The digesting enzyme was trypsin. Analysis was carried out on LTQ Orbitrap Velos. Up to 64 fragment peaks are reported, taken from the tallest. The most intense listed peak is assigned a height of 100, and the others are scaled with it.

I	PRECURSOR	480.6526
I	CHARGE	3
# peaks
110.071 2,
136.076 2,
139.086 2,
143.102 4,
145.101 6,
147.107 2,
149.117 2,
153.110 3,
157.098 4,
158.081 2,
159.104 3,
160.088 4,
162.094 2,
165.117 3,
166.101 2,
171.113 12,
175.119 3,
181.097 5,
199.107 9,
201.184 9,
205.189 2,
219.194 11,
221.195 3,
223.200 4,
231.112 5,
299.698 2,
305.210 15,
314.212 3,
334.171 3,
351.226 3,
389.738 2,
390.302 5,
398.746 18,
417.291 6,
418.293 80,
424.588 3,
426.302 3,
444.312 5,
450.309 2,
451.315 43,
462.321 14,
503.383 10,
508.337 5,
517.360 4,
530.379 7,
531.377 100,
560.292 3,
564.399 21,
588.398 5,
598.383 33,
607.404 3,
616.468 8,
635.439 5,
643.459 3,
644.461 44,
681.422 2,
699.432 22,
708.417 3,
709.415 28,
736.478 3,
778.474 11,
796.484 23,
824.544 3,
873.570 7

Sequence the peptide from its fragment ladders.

The precursor has m/z 480.6526 and charge 3+, which gives a neutral mass of 1438.936 Da.

Reading the y ions from the C-terminus, with water plus a proton (19.018) as the start:
y1 451.315: +432.297 = K(+304.21)
y2 598.383: +147.068 = F
y3 699.432: +101.049 = T
y4 796.484: +97.052 = P
Delta mass, final y ion to intact peptide (MH+): 643.46 = an unresolved gap

b series from the N-terminal end, starting value H+ (1.007):
b1 418.293: +417.286 = L/I with the terminal +304.21
b2 531.377: +113.084 = L/I
b3 644.461: +113.084 = L/I

Spectrum assigned to (itraq8)-LLLPTFK(itraq8) (calc. 1438.937 Da). Telling L from I takes more than these masses.

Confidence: 99%
Assigned peaks: y1+ +K(itraq8) = 451.315, y2+ +F = 598.383, y2++ = 299.698, y3+ +T = 699.432, y4+ +P = 796.484, y4++ = 398.746, b1+ +(itraq8)-L = 418.293, b2+ +L = 531.377, b3+ +L = 644.461, y3-H2O+ = 681.422, y4-H2O+ = 778.474, y4-H2O++ = 389.738, b5-H2O+ = 824.544, a1+ = 390.302, a2+ = 503.383, a3+ = 616.468, internal-PT-CO = 171.113, internal-PT-H2O = 181.097, internal-PT = 199.107, tag ion = 305.210